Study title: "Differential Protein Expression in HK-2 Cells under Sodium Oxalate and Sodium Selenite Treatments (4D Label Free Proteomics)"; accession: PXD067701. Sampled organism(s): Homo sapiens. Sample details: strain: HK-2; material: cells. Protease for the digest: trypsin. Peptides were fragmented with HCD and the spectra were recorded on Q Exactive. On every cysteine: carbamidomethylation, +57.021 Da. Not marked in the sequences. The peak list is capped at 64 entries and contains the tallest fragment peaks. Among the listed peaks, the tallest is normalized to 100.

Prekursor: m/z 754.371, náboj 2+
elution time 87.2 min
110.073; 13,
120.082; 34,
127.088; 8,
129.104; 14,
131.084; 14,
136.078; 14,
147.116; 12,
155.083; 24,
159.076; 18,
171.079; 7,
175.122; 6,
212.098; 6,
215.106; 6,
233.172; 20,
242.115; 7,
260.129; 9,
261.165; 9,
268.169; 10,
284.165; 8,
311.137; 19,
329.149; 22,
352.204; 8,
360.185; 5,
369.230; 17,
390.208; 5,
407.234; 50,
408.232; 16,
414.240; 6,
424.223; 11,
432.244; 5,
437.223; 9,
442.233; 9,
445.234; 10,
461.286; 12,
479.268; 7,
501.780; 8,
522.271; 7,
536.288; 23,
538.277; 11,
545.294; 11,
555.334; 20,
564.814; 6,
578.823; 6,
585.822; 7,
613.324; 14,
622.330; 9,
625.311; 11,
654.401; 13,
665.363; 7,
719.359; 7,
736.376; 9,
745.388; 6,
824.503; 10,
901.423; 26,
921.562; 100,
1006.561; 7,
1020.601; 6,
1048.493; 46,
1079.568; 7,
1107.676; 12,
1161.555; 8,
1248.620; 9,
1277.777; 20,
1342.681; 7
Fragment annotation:
147.116	y1 +K
407.234	y3 +PY
538.277	y4 +M
625.311	y5 +S
901.423	y7 +FE
1048.493	y8 +F
1248.620	y10 +SI
159.076	b2 +SA
260.129	b3 +T
129.104	y1-H2O
390.208	y3-NH3
242.115	b3-H2O
329.149	b4-H2O
442.233	b5-H2O
736.376	b7-H2O
131.084	a2
408.232	int IFF
120.082	F immonium
136.078	Y immonium
Leading candidate: SATSIFFESMPYK
How sure: 0.99
Share of listed intensity explained: 38%; Bond coverage: 8 of 12; Precursor neutral mass: 1506.727 Da; Cleavage: one end was not made by the enzyme; Order not fixed by the main ion series: S1-A2, S4-I5, F7-E8, P11-Y12